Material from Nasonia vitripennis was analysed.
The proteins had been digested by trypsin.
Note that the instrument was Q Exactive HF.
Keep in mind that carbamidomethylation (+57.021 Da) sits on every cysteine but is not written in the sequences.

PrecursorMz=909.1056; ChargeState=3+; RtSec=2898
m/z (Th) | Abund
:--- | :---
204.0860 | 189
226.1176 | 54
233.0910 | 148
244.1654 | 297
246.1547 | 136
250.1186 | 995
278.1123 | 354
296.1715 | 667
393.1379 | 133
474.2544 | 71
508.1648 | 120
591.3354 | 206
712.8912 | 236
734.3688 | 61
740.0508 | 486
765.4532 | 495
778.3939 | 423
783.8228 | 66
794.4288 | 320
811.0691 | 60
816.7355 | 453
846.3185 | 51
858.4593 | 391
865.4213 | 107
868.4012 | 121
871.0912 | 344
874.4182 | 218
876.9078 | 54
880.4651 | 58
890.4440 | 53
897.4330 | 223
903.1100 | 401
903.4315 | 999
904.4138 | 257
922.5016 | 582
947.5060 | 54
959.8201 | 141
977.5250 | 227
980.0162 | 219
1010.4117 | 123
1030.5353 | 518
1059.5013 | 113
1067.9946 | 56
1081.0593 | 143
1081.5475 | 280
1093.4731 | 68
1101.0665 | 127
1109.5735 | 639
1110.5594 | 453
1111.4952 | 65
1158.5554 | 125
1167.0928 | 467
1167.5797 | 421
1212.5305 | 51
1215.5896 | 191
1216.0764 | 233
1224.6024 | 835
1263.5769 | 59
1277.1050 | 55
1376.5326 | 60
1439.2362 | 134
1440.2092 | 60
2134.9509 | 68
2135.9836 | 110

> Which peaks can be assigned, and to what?
- 250.1186: a_2
- 278.1123: b_2
- 296.1715: y_4^2+
- 393.1379: b_3
- 474.2544: y_8^2+
- 508.1648: b_4
- 591.3354: y_4
- 712.8912: y_13^2+
- 778.3939: y_21^3+
- 783.8228: b_14^2+
- 794.4288: y_14^2+
- 816.7355: y_22^3+
- 858.4593: y_15^2+
- 871.0912: y_23^3+
- 903.1100: precursor-H2O^3+
- 903.4315: precursor-NH3^3+
- 922.5016: y_16^2+
- 947.5060: y_8
- 980.0162: y_17^2+
- 1010.4117: b_9
- 1030.5353: y_18^2+
- 1067.9946: b_20^2+
- 1081.0593: y_19^2+
- 1101.0665: y_20-NH3^2+
- 1109.5735: y_20^2+
- 1158.5554: y_21-NH3^2+
- 1167.0928: y_21^2+
- 1215.5896: y_22-H2O^2+
- 1216.0764: y_22-NH3^2+
- 1224.6024: y_22^2+
- 2134.9509: b_20

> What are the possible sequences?
NYDDGTTDKQYGHALVAGIDRYPR - confident